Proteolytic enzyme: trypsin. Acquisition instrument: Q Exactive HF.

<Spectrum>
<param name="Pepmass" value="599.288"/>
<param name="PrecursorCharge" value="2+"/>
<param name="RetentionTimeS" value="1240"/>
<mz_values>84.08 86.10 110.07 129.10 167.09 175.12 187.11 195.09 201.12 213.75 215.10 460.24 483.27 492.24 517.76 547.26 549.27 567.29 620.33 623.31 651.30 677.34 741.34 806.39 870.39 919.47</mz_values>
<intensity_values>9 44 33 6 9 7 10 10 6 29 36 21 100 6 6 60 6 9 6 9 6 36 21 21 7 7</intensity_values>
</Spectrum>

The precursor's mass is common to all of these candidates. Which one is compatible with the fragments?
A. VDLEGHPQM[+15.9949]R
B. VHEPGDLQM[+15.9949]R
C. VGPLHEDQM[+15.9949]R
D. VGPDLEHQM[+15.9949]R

A

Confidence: 0.99
Fragment matches: 86.10 -> immonium L/I; 110.07 -> immonium H; 167.09 -> internal GH-CO; 175.12 -> y1; 187.11 -> a2; 195.09 -> internal GH; 215.10 -> b2; 483.27 -> y4-CH4SO; 492.24 -> y8++; 547.26 -> y4; 567.29 -> precursor-CH4SO++; 620.33 -> y5-CH4SO; 651.30 -> b6; 677.34 -> y6-CH4SO; 741.34 -> y6; 806.39 -> y7-CH4SO; 870.39 -> y7; 919.47 -> y8-CH4SO